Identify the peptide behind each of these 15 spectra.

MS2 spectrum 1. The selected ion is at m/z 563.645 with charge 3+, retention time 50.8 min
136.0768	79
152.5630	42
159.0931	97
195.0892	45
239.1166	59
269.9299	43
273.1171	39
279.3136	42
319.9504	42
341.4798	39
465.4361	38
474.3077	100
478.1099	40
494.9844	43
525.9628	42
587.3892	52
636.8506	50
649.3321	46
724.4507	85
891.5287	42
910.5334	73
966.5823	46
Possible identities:
- THAELQVWHILSVR (confidence 0.90)
Modified residues: none | Theoretical neutral mass: 1687.9158 Da
Ions assigned: 159.0931 W immonium, 239.1166 b2, 474.3077 y4, 587.3892 y5, 724.4507 y6, 910.5334 y7

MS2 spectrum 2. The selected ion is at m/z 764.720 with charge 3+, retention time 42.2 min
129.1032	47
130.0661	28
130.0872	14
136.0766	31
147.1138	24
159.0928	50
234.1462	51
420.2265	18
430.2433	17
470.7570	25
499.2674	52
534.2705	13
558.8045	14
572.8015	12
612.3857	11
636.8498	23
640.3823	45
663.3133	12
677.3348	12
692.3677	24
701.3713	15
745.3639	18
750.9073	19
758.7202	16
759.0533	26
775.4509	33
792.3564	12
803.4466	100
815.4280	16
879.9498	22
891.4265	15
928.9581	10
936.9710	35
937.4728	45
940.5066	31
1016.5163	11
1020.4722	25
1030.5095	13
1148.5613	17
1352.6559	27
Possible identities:
- RATTPLYHGFKEVEENWSK (confidence 0.99)
Modified residues: none | Theoretical neutral mass: 2291.1335 Da
Ions assigned: 129.1032 y1-H2O, 130.0872 y1-NH3, 136.0766 Y immonium, 147.1138 y1, 159.0928 W immonium, 234.1462 y2, 420.2265 y3, 430.2433 b4, 470.7570 b8++, 499.2674 b9++, 534.2705 y4, 572.8015 b10++, 612.3857 a6, 636.8498 b11++, 640.3823 b6, 663.3133 y5, 692.3677 b12-H2O++, 701.3713 b12++, 745.3639 y12++, 750.9073 b13++, 758.7202 prec-H2O+++, 759.0533 prec-NH3+++, 775.4509 a7, 792.3564 y6, 803.4466 b7, 815.4280 b14++, 879.9498 b15++, 891.4265 y7, 936.9710 b16++, 937.4728 b16++ M+1, 940.5066 b8, 1020.4722 y8, 1148.5613 y9, 1352.6559 y11

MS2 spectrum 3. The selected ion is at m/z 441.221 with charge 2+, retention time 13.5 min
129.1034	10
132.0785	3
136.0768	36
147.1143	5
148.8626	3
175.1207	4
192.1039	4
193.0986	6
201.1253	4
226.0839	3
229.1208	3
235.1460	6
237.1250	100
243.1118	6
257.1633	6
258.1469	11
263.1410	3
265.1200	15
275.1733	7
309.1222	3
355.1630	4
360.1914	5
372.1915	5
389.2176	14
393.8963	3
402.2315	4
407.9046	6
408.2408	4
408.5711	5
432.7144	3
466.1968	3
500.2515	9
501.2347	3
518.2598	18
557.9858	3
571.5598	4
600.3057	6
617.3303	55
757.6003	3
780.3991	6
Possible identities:
- TYVENQK (confidence 0.99)
Modified residues: none | Theoretical neutral mass: 880.4290 Da
Ions assigned: 129.1034 y1-H2O, 136.0768 Y immonium, 147.1143 y1, 201.1253 int(VE-CO), 229.1208 int(VE), 235.1460 int(YV-CO), 237.1250 a2, 243.1118 int(NQ), 257.1633 y2-H2O, 258.1469 y2-NH3, 263.1410 int(YV), 265.1200 b2, 275.1733 y2, 372.1915 y3-NH3, 389.2176 y3, 432.7144 prec-NH3++, 500.2515 y4-H2O, 501.2347 y4-NH3, 518.2598 y4, 600.3057 y5-NH3, 617.3303 y5, 780.3991 y6

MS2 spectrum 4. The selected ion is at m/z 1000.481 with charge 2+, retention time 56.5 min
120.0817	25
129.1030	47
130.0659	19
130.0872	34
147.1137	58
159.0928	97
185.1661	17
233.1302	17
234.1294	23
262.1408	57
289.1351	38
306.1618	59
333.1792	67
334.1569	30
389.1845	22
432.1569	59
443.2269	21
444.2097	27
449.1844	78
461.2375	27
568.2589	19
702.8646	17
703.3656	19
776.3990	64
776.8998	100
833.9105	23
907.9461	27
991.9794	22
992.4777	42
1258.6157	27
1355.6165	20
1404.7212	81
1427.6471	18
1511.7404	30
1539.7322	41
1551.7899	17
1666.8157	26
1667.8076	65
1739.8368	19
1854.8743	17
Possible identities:
- WFDFPFTREEALQADK (confidence 0.99)
Modified residues: none | Theoretical neutral mass: 1998.9476 Da
Ions assigned: 120.0817 F immonium, 129.1030 y1-H2O, 130.0872 y1-NH3, 147.1137 y1, 159.0928 W immonium, 262.1408 y2, 306.1618 a2, 333.1792 y3, 334.1569 b2, 443.2269 y4-H2O, 444.2097 y4-NH3, 449.1844 b3, 461.2375 y4, 702.8646 y12++, 703.3656 y12++ M+1, 776.3990 y13++, 776.8998 y13++ M+1, 833.9105 y14++, 991.9794 prec-NH3++, 992.4777 prec-NH3++ M+1, 1355.6165 b10, 1404.7212 y12, 1511.7404 a12, 1539.7322 b12, 1551.7899 y13, 1666.8157 y14, 1667.8076 b13

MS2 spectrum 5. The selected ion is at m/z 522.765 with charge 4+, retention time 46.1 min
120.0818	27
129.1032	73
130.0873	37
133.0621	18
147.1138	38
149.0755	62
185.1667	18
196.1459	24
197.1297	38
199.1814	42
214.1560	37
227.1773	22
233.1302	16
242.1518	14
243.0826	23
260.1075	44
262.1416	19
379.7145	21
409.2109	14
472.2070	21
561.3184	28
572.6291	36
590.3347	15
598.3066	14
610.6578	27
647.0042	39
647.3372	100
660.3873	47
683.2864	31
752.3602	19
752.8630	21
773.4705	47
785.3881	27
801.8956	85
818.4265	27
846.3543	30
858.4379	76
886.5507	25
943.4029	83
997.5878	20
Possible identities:
- MQILVERFKPYC[Carbamidomethyl]NFDK (confidence 0.99)
Modified residues: carbamidomethylation on C12 | Theoretical neutral mass: 2087.0332 Da
Ions assigned: 120.0818 F immonium, 129.1032 y1-H2O, 130.0873 y1-NH3, 147.1138 y1, 199.1814 int(IL-CO), 214.1560 int(QI-CO), 227.1773 int(IL), 242.1518 int(QI), 243.0826 b2-NH3, 260.1075 b2, 262.1416 y2, 409.2109 y3, 472.2070 y7++, 561.3184 int(ERFK), 572.6291 y13+++, 683.2864 y5, 752.3602 y11++, 752.8630 y11++ M+1, 801.8956 y12++, 846.3543 y6, 858.4379 y13++, 943.4029 y7

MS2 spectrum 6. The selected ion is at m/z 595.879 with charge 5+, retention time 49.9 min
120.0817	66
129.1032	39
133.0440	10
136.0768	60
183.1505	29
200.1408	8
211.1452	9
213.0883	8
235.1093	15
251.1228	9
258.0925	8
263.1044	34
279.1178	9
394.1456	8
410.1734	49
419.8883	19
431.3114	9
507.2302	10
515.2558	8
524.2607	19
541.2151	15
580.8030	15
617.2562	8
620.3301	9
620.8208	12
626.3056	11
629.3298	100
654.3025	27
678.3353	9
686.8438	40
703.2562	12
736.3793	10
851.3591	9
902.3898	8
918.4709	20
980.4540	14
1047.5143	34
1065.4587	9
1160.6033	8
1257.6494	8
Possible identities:
- FDFMLYAKPC[Carbamidomethyl]C[Carbamidomethyl]AVDPIENEEDRKK (confidence 0.99)
Modified residues: carbamidomethylation on C10 and carbamidomethylation on C11 | Theoretical neutral mass: 2974.3663 Da
Ions assigned: 120.0817 F immonium, 129.1032 y1-H2O, 133.0440 C(cam) immonium, 136.0768 Y immonium, 183.1505 int(PI-CO), 200.1408 int(AK), 211.1452 int(PI), 213.0883 int(DP), 235.1093 a2, 251.1228 int(FM-CO), 258.0925 int(PC[Carbamidomethyl]), 263.1044 b2, 279.1178 int(FM), 394.1456 int(DFM), 410.1734 b3, 419.8883 y10+++, 431.3114 y3, 507.2302 int(DFML), 515.2558 y8-H2O++, 524.2607 y8++, 541.2151 b4, 580.8030 y9++, 620.3301 y10-H2O++, 620.8208 y10-NH3++, 626.3056 a5, 629.3298 y10++, 654.3025 b5, 678.3353 y11-NH3++, 686.8438 y11++, 703.2562 int(PC[Carbamidomethyl]C[Carbamidomethyl]AVD), 736.3793 y12++, 851.3591 b14-NH3++, 918.4709 y7, 980.4540 y16++, 1047.5143 y8, 1160.6033 y9, 1257.6494 y10

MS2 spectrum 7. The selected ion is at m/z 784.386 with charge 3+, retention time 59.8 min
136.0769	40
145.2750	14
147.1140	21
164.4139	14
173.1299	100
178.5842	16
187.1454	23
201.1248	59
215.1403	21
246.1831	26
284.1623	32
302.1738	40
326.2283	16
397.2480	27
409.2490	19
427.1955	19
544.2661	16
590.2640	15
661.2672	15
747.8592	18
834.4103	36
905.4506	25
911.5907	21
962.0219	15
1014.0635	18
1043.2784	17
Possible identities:
- SITLVDDLPTNNYAYDFYVK (confidence 0.90)
Modified residues: none | Theoretical neutral mass: 2350.1369 Da
Ions assigned: 136.0769 Y immonium, 147.1140 y1, 173.1299 a2, 187.1454 int(IT-CO), 201.1248 b2, 215.1403 int(IT), 246.1831 y2, 284.1623 b3-H2O, 302.1738 b3, 397.2480 b4-H2O, 409.2490 y3, 427.1955 int(PTNN), 590.2640 int(PTNNY), 747.8592 y12++, 834.4103 y6, 905.4506 y7

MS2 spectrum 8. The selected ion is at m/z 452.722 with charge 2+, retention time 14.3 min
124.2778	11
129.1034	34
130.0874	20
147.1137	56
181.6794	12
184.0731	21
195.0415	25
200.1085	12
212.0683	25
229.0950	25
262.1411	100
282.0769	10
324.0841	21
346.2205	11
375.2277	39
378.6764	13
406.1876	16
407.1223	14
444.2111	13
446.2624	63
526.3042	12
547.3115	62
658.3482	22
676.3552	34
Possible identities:
- NNETAIDK (confidence 0.99)
Modified residues: none | Theoretical neutral mass: 903.4298 Da
Ions assigned: 129.1034 y1-H2O, 130.0874 y1-NH3, 147.1137 y1, 212.0683 b2-NH3, 229.0950 b2, 262.1411 y2, 375.2277 y3, 444.2111 prec-NH3++, 446.2624 y4, 547.3115 y5, 658.3482 y6-H2O, 676.3552 y6

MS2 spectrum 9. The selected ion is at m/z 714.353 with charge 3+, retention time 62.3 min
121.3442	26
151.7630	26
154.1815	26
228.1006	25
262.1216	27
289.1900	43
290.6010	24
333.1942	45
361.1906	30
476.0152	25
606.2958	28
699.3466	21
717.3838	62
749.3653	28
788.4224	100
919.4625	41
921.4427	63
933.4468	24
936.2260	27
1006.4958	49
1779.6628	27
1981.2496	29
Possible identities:
- FGGVGTSLSDITSMAEGELAAK (confidence 0.90)
Modified residues: none | Theoretical neutral mass: 2140.0358 Da
Ions assigned: 262.1216 b3, 289.1900 y3, 333.1942 a4, 361.1906 b4, 606.2958 b7, 717.3838 y7, 788.4224 y8, 919.4625 y9, 921.4427 b10, 1006.4958 y10

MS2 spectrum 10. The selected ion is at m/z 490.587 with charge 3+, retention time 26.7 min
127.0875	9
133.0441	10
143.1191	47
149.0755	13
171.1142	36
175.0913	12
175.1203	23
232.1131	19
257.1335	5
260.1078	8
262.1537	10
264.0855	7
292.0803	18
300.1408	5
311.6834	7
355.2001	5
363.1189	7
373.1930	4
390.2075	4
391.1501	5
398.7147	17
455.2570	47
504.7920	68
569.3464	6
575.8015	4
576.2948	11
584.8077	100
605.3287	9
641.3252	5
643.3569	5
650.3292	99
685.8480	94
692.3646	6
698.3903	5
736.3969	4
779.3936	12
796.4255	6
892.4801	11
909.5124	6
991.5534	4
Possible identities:
- VAMC[Carbamidomethyl]VLSSPHGRR (confidence 0.99)
Modified residues: carbamidomethylation on C4 | Theoretical neutral mass: 1468.7391 Da
Ions assigned: 133.0441 C(cam) immonium, 143.1191 a2, 171.1142 b2, 175.1203 y1, 232.1131 int(C[Carbamidomethyl]V-CO), 260.1078 int(C[Carbamidomethyl]V), 264.0855 int(MC[Carbamidomethyl]-CO), 292.0803 int(MC[Carbamidomethyl]), 311.6834 y5++, 355.2001 y6++, 363.1189 int(AMC[Carbamidomethyl]), 373.1930 int(C[Carbamidomethyl]VL), 390.2075 y10+++, 391.1501 int(MC[Carbamidomethyl]V), 398.7147 y7++, 455.2570 y8++, 504.7920 y9++, 575.8015 y10-H2O++, 576.2948 y10-NH3++, 584.8077 y10++, 605.3287 y5-NH3, 641.3252 y11-H2O++, 650.3292 y11++, 685.8480 y12++, 692.3646 y6-NH3, 779.3936 y7-NH3, 796.4255 y7, 892.4801 y8-NH3, 909.5124 y8, 991.5534 y9-NH3

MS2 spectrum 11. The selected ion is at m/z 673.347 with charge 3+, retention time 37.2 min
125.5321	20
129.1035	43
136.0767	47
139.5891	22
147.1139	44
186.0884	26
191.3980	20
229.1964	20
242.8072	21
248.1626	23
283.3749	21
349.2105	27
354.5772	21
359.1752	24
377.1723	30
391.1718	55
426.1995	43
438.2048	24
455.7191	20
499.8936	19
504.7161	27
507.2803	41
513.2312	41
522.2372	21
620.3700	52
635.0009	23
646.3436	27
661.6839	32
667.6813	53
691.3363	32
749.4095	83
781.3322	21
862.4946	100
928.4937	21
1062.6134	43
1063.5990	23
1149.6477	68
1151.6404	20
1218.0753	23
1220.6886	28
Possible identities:
- QGM[Oxidation]KAEHASSLLELASTTK (confidence 0.98)
Modified residues: oxidation on M3 | Theoretical neutral mass: 2017.0150 Da
Ions assigned: 129.1035 y1-H2O, 147.1139 y1, 186.0884 b2, 248.1626 y2, 349.2105 y3, 391.1718 b7-NH3++, 426.1995 b8-H2O++, 507.2803 y5, 513.2312 b10-H2O++, 522.2372 b10++, 620.3700 y6, 667.6813 prec-NH3+++, 691.3363 b13-NH3++, 749.4095 y7, 781.3322 b7-NH3, 862.4946 y8, 1062.6134 y10, 1149.6477 y11, 1220.6886 y12

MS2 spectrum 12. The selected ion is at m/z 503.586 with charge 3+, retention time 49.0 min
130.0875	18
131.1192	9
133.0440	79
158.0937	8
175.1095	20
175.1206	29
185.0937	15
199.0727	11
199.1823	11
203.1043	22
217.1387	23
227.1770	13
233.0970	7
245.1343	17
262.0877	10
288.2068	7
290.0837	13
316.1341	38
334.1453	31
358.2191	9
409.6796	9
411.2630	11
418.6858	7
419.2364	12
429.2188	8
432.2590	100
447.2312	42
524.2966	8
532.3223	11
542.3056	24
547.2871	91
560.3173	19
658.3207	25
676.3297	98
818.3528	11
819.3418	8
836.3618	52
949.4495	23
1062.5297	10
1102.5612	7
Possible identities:
- TTMILLC[Carbamidomethyl]EDGSLR (confidence 0.99)
Modified residues: carbamidomethylation on C7 | Theoretical neutral mass: 1507.7375 Da
Ions assigned: 133.0440 C(cam) immonium, 158.0937 y1-NH3, 175.1095 a2, 175.1206 y1, 185.0937 b2-H2O, 199.1823 int(IL-CO), 203.1043 b2, 217.1387 int(MI-CO), 227.1770 int(IL), 233.0970 int(TM), 245.1343 int(MI), 262.0877 int(C[Carbamidomethyl]E-CO), 288.2068 y2, 290.0837 int(C[Carbamidomethyl]E), 316.1341 b3-H2O, 334.1453 b3, 358.2191 int(MIL), 409.6796 y7-H2O++, 418.6858 y7++, 419.2364 a4, 429.2188 b4-H2O, 432.2590 y4, 447.2312 b4, 532.3223 a5, 542.3056 b5-H2O, 547.2871 y5, 560.3173 b5, 658.3207 y6-H2O, 676.3297 y6, 818.3528 y7-H2O, 819.3418 y7-NH3, 836.3618 y7, 949.4495 y8, 1062.5297 y9

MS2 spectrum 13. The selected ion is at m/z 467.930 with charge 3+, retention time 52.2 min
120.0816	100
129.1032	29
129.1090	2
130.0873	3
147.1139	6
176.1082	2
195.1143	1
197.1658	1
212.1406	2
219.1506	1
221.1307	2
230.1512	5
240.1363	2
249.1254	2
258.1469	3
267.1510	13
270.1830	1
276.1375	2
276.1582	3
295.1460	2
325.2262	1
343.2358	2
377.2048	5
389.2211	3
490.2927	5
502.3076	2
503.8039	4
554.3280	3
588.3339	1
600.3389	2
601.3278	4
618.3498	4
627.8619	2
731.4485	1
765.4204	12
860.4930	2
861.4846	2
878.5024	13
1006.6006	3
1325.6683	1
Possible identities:
- FFTKLFQLTEK (confidence 0.99)
Modified residues: none | Theoretical neutral mass: 1400.7704 Da
Ions assigned: 120.0816 F immonium, 129.1032 y1-H2O, 130.0873 y1-NH3, 147.1139 y1, 212.1406 int(TK-H2O), 221.1307 int(FT-CO), 230.1512 int(TK), 249.1254 int(FT), 258.1469 y2-H2O, 267.1510 a2, 276.1375 int(FQ), 276.1582 y2, 295.1460 b2, 325.2262 int(TKL-H2O), 343.2358 int(TKL), 377.2048 y3, 389.2211 int(LFQ), 490.2927 y4, 502.3076 int(LFQL), 503.8039 y8++, 554.3280 y9++, 600.3389 y5-H2O, 601.3278 y5-NH3, 618.3498 y5, 627.8619 y10++, 765.4204 y6, 860.4930 y7-H2O, 861.4846 y7-NH3, 878.5024 y7, 1006.6006 y8

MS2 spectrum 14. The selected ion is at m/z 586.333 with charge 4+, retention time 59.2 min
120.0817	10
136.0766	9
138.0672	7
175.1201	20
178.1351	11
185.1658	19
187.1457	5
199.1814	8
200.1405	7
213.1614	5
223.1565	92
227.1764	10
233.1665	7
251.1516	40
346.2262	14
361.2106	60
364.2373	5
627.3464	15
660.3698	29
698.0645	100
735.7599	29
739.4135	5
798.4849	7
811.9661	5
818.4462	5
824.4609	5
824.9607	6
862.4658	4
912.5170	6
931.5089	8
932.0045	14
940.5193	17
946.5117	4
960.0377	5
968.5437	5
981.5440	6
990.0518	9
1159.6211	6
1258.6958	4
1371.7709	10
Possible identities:
- HILVSQGLIRELFDYNLRR (confidence 0.90)
Modified residues: none | Theoretical neutral mass: 2341.3019 Da
Ions assigned: 120.0817 F immonium, 136.0766 Y immonium, 175.1201 y1, 185.1658 int(LV-CO), 199.1814 int(IL-CO), 213.1614 int(LV), 223.1565 a2, 227.1764 int(IL), 251.1516 b2, 346.2262 b3-H2O, 361.2106 y5++, 364.2373 b3, 627.3464 y15+++, 660.3698 y16+++, 698.0645 y17+++, 735.7599 y18+++, 824.4609 y13-NH3++, 824.9607 y13-NH3++ M+1, 931.5089 y15-H2O++, 932.0045 y15-NH3++, 940.5193 y15++, 981.5440 y16-NH3++, 990.0518 y16++

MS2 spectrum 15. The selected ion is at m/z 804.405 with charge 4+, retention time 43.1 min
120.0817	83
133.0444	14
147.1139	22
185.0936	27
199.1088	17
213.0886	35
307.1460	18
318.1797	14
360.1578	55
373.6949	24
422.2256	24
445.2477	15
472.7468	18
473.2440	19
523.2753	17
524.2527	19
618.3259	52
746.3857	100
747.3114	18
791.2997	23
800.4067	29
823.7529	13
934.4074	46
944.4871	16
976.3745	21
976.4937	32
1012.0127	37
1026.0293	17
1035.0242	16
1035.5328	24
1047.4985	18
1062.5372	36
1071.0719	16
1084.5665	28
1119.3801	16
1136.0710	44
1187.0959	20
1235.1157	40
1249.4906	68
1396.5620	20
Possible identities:
- SSRTSVQPTFTASQYRALSVLGC[Carbamidomethyl]GHTSSTK (confidence 0.90)
Modified residues: carbamidomethylation on C23 | Theoretical neutral mass: 3213.5837 Da
Ions assigned: 120.0817 F immonium, 133.0444 C(cam) immonium, 147.1139 y1, 199.1088 int(PT), 373.6949 b7++, 422.2256 y4, 472.7468 b9++, 473.2440 y14+++, 523.2753 y5, 524.2527 y10++, 618.3259 b6, 746.3857 b7, 823.7529 y23+++, 934.4074 y9, 944.4871 b9, 976.4937 y18++, 1012.0127 y19++, 1026.0293 b19-H2O++, 1035.0242 b19++, 1035.5328 b19++ M+1, 1047.4985 y10, 1062.5372 y20++, 1084.5665 b20++, 1136.0710 y21++, 1235.1157 y23++

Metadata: Proteolysis was carried out with trypsin. These are HCD spectra acquired on Orbitrap Exploris 480.